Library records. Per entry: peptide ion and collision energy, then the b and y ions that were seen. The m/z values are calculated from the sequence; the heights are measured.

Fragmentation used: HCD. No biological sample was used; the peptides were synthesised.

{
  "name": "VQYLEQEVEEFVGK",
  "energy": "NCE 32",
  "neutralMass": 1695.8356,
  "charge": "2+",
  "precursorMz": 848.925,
  "peaks": [[228.134,100,"b2"],[391.198,40,"b3"],[204.134,26,"y2"],[1193.568,24,"y10"],[1469.716,24,"y12"],[450.271,20,"y4"],[708.356,18,"y6"],[807.425,15,"y7"],[1306.652,15,"y11"],[303.203,14,"y3"],[579.314,14,"y5"],[1064.526,14,"y9"],[936.467,13,"y8"],[147.113,4,"y1"],[504.282,3,"b4"],[633.324,3,"b5"],[890.425,2,"b7"],[989.494,1,"b8"]]
}

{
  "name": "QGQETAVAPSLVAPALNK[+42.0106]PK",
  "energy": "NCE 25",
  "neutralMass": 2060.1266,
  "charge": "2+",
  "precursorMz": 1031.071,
  "peaks": [[1276.762,100,"y12"],[1347.799,57,"y13"],[785.379,26,"b8"],[880.525,17,"y8"],[714.342,16,"b7"],[809.488,15,"y7"],[1446.868,15,"y14"],[979.594,8,"y9"],[615.273,7,"b6"],[1517.905,6,"y15"],[244.166,2,"y2"],[314.146,2,"b3"],[443.188,2,"b4"],[544.236,2,"b5"],[1092.678,2,"y10"],[1181.616,2,"b12"],[1618.953,2,"y16"],[967.041,1,"y19 2+"]]
}

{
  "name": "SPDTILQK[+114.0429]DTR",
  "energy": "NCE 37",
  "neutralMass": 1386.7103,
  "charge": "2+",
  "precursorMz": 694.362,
  "peaks": [[874.474,100,"y6"],[276.167,65,"y2"],[761.390,46,"y5"],[987.558,35,"y7"],[1088.606,29,"y8"],[1203.633,27,"y9"],[175.119,25,"y1"],[602.320,25,"y9 2+"],[401.167,22,"b4"],[300.119,21,"b3"],[185.092,19,"b2"],[633.331,19,"y4"],[391.194,7,"y3"],[514.251,5,"b5"]]
}

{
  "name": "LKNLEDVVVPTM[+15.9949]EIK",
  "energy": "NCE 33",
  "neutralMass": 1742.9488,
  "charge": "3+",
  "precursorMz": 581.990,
  "peaks": [[734.375,100,"y6"],[812.451,63,"b7"],[911.520,40,"b8"],[367.691,34,"y6 2+"],[713.383,19,"b6"],[833.444,18,"y7"],[637.323,10,"y5"],[147.113,6,"y1"],[356.229,6,"b3"],[260.197,5,"y2"],[417.225,5,"y7 2+"],[536.275,5,"y4"],[598.356,4,"b5"],[389.239,3,"y3"],[469.313,3,"b4"],[638.329,3,"y11 2+"],[932.512,3,"y8"],[1010.588,3,"b9"],[406.729,2,"b7 2+"],[799.429,1,"b14 2+"]]
}

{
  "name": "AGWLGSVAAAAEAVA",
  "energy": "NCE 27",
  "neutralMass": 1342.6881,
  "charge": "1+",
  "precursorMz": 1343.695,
  "peaks": [[884.462,100,"b10"],[813.425,87,"b9"],[1155.579,79,"b13"],[955.500,60,"b11"],[1084.542,60,"b12"],[671.351,49,"b7"],[742.388,49,"b8"],[1254.648,28,"b14"],[428.229,23,"b4"],[315.145,22,"b3"]]
}

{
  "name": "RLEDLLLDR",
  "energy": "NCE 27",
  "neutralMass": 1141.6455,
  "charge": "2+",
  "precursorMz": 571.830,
  "peaks": [[175.119,100,"y1"],[968.541,81,"b8"],[514.262,67,"b4"],[629.398,64,"y5"],[740.430,12,"b6"],[986.552,11,"y8"],[399.235,9,"b3"],[853.514,9,"b7"],[627.346,7,"b5"],[744.425,6,"y6"],[873.468,3,"y7"],[270.192,2,"b2"],[290.146,2,"y2"],[403.230,2,"y3"],[427.261,2,"b7 2+"],[516.314,2,"y4"]]
}

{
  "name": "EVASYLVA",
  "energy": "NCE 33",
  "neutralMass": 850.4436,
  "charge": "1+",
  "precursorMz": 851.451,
  "peaks": [[229.118,100,"b2"],[550.251,74,"b5"],[300.155,73,"b3"],[387.187,69,"b4"],[663.335,68,"b6"],[189.123,24,"y2"]]
}

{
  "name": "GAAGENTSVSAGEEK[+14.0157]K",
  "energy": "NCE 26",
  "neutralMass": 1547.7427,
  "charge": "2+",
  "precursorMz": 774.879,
  "peaks": [[710.849,100,"y14 2+"],[762.399,79,"y7"],[675.331,57,"y13 2+"],[948.500,54,"y9"],[1163.590,49,"y11"],[1049.547,38,"y10"],[582.299,30,"y11 2+"],[861.468,27,"y8"],[418.266,20,"y3"],[604.330,20,"y5"],[289.223,17,"y2"],[386.167,15,"b5"],[646.820,15,"y12 2+"],[787.358,14,"b9"],[1292.633,12,"y12"],[601.258,11,"b7"],[746.368,11,"y15 2+"],[1260.534,11,"b14"],[1349.654,11,"y13"],[500.210,6,"b6"],[257.124,5,"b4"],[1131.491,5,"b13"],[701.826,4,"b15 2+"],[1420.691,4,"y14"],[147.113,3,"y1"],[200.103,3,"b3"],[874.390,3,"b10"]]
}